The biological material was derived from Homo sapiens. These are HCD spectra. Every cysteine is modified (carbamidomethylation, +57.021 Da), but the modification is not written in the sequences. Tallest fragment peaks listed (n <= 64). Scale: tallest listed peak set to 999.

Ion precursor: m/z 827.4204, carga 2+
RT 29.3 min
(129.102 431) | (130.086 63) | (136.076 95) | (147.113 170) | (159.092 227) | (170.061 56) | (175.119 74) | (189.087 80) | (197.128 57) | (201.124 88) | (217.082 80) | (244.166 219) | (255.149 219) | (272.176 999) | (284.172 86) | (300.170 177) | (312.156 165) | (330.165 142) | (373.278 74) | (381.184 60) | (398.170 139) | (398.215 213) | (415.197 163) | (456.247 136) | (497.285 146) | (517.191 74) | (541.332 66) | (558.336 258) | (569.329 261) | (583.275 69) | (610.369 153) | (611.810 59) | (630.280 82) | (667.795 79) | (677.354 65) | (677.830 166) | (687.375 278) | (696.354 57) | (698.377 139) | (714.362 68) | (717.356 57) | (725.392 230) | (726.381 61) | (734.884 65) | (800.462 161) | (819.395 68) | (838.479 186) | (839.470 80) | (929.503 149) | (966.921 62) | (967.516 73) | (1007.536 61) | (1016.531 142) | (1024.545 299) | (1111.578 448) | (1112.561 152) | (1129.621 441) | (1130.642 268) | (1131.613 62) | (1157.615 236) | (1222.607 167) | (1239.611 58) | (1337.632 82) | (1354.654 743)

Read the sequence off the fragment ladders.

The precursor, m/z 827.4204 with charge state 2+, has neutral mass 1652.826 Da.

y ladder (C-terminus first), start = water + proton (19.018):
y1 147.113: +128.095 = K
y2 284.172: +137.059 = H
y3 398.215: +114.043 = N
y4 497.285: +99.070 = V
y5 610.369: +113.084 = L/I
y6 725.392: +115.023 = D
y7 838.479: +113.087 = L/I
y8 967.516: +129.037 = E
y9 1024.545: +57.029 = G
y10 1111.578: +87.033 = S
y12 1354.654: +243.076 = tentatively D + Q, or E + N, order unknown
Last y ion to whole peptide (MH+): 299.18 = tentatively L/I + W, order unknown

The b series goes from the N-terminus, and its starting value is a proton (1.007):
b2 300.170: +299.163 = tentatively L/I + W, order unknown
b3 415.197: +115.027 = D
b5 630.280: +215.083 = tentatively N + T, or Q + S, order unknown

Between the cleavages of b 415.197 and y 1111.578, by the precursor mass: 128.07 = Q

Putting the steps together: <299.163>DQSGELDLVNHK. This is not a full sequence. Mass does not tell L from I, so L stands for either.

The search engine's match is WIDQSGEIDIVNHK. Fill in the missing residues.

299.163 = WI (calculated 299.163)
Total: 1652.816 Da calculated, 1652.826 Da from the precursor.

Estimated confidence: 0.90
Peak labels:
m/z 129.102: y1-H2O
m/z 130.086: y1-NH3
m/z 147.113: y1
m/z 159.092: Imm-W
m/z 272.176: a2
m/z 284.172: y2
m/z 300.170: b2
m/z 381.184: y3-NH3
m/z 398.215: y3
m/z 415.197: b3
m/z 497.285: y4
m/z 610.369: y5
m/z 611.810: y11-NH3²⁺
m/z 630.280: b5
m/z 677.830: y12²⁺
m/z 725.392: y6
m/z 838.479: y7
m/z 967.516: y8
m/z 1024.545: y9
m/z 1111.578: y10
m/z 1222.607: y11-NH3
m/z 1239.611: y11
m/z 1337.632: y12-NH3
m/z 1354.654: y12